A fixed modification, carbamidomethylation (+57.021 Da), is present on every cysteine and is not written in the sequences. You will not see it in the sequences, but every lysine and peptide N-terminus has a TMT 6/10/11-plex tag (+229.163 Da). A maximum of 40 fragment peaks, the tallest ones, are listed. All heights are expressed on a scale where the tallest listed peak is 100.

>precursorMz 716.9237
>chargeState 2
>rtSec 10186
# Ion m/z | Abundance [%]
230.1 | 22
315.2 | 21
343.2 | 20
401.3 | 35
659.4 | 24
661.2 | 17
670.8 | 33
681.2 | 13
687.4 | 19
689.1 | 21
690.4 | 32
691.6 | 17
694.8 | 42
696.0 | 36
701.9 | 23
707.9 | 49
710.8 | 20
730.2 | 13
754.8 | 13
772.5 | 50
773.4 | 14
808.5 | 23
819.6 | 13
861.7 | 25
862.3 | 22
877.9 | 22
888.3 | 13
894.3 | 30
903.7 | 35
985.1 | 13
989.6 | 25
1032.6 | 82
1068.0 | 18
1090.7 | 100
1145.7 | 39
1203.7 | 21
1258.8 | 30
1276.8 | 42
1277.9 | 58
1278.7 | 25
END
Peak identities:
mz,ion
315.2,a1
343.2,b1
401.3,y3
659.4,b4
707.9,parent-H2O++
772.5,b5
773.4,b5 iso1
903.7,b6
989.6,y8
1032.6,b7
1090.7,y9
1145.7,b8
1258.8,b9
Shortlist:
- LTTNIMEILR (99%)
Modified residues: only the fixed ones | Molecular formula: C60[13C]4H114N15[15N]O18S | Calculated mass: 1431.8322 Da | Bonds covered: 8 of 9 | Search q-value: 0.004 | Protein: Fibrinogen alpha chain (FGA, P02671) | Residues: 105-114 | Organism: Homo sapiens | Neutral mass: 1431.833 Da

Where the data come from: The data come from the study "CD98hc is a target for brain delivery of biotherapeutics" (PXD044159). Source organism: Homo sapiens. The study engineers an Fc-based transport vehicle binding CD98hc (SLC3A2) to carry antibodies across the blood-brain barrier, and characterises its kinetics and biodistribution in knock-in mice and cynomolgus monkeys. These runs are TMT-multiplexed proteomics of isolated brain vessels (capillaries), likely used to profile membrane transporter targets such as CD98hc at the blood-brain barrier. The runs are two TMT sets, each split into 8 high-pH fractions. The digestion used trypsin. Spectra were recorded on Orbitrap Fusion using CID fragmentation. MS2 resolution: low (0.5 m/z tolerance).